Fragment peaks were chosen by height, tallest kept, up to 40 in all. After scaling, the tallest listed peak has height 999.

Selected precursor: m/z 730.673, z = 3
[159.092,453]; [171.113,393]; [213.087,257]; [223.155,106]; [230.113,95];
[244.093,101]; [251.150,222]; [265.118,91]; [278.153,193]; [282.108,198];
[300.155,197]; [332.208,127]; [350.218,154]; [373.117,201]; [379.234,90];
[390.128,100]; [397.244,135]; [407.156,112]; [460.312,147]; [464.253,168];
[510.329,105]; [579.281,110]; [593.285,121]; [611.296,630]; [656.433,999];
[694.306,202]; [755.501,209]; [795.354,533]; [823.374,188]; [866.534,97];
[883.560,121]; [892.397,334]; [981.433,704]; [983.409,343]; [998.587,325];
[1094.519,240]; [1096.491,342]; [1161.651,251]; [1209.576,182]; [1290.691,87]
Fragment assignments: 278.15: y2 +MK, 464.25: y4 +SV, 579.28: y5 +D, 694.31: y6 +D, 795.35: y7 +T, 981.43: y8 +W, 1094.52: y9 +L, 251.15: b2 +HL, 350.22: b3 +V, 611.30: b5 +TC(+57.02), 823.37: b7 +PD, 983.41: b8 +C(+57.02), 1096.49: b9 +L, 1209.58: b10 +L, 332.21: b3-H2O, 593.29: b5-H2O, 223.16: a2, 213.09: internal PD, 373.12: internal C(+57.02)PD, 159.09: W immonium
Putative peptide: HLVTC(+57.02)PDC(+57.02)LLWTDDSVMK, almost certain, 99%
Chemical formula: C94H148N24O30S3
Calculated mass: 2188.9955 Da
Matched intensity: 57%
Backbone bonds with an ion: 12 of 17
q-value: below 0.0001
Protein match: Apolipoprotein M (A0A8P4KDX2)
Species: Dicentrarchus labrax
Observed mass: 2188.997 Da
Order taken from the database: H1-L2, T4-C5, P6-D7, S15-V16, M17-K18

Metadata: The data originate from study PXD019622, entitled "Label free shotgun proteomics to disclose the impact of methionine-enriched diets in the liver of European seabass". Sample organism: Dicentrarchus labrax. Recorded for this sample: material: liver; time: 85 days of feeding. Proteolytic enzyme: trypsin. Data were collected on Q Exactive.